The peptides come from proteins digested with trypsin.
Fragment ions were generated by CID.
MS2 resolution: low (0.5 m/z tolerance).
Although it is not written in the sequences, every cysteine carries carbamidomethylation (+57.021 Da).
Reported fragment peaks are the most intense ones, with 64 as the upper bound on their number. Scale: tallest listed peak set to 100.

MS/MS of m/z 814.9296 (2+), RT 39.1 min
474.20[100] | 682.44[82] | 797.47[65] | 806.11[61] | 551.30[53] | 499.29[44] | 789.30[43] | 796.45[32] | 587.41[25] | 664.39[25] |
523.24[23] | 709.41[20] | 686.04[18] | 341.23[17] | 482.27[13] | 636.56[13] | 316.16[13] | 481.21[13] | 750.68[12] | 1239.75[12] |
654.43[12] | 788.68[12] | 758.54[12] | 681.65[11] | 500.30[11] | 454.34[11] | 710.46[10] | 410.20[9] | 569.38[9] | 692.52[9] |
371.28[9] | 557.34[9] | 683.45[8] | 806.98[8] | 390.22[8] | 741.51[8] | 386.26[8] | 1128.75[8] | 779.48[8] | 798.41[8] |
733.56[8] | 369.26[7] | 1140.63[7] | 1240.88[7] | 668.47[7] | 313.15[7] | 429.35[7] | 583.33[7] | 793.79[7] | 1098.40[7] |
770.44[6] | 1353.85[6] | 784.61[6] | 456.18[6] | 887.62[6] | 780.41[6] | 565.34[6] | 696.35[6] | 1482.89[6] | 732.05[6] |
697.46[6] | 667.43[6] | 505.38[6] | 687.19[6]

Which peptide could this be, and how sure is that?
EELEQIERIVNEK
Confidence: 99%

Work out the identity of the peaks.
y3 = 390.22, y6 = 758.54, y7 = 887.62, y9 = 1128.75, y11 2+ = 686.04, y12 2+ = 750.68, b9 = 1140.63, b10 = 1239.75, y6-NH3 or y12-H2O 2+ = 741.51, prec-H2O 2+ = 806.11, b10 isotope = 1240.88

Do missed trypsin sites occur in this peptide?
Missed after R8; count 1.

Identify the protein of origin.
Alanine--tRNA ligase (alaS, O34526), residues 609 to 621.

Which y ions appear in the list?
y3, y6, y7, y9, y11 and y12.